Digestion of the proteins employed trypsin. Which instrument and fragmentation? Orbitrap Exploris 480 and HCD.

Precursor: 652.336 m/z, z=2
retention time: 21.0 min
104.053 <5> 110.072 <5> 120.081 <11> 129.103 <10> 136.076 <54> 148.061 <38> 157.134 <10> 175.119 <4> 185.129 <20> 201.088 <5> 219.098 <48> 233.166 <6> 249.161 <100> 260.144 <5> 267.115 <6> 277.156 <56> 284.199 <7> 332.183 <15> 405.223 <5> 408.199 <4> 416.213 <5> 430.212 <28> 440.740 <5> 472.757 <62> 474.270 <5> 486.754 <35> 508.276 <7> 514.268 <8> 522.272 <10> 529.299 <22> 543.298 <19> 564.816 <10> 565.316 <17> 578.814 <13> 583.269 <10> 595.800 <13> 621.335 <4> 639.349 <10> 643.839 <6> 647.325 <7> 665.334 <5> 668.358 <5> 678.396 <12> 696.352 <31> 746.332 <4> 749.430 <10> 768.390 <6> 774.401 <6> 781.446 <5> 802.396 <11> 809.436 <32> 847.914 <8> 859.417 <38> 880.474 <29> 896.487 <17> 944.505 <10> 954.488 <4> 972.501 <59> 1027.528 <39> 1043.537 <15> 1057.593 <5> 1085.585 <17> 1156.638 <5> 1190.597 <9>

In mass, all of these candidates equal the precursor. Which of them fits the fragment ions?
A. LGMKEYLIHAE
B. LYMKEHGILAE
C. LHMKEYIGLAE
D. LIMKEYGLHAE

B (LYMKEHGILAE).

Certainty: 0.90
Peak assignments: 249.161: a2, 972.501: b8, 277.156: b2, 136.076: Y immonium, 219.098: y2, 1027.528: y9, 148.061: y1, 859.417: b7, 486.754: b8++, 430.212: b7++, 185.129: internal LA, 543.298: b9++, 1085.585: b9, 896.487: y8, 332.183: y3, 595.800: y10++, 578.814: b10++, 802.396: b6, 944.505: a8, 157.134: internal LA-CO, 639.349: y6, 1190.597: y10, 514.268: y9++, 647.325: b5-H2O, 284.199: internal GIL, 768.390: y7, 774.401: a6, 260.144: internal MK, 665.334: b5, 104.053: M immonium, 1057.593: a9, 201.088: y2-H2O, 110.072: H immonium, 954.488: b8-H2O, 408.199: b3, 621.335: y6-H2O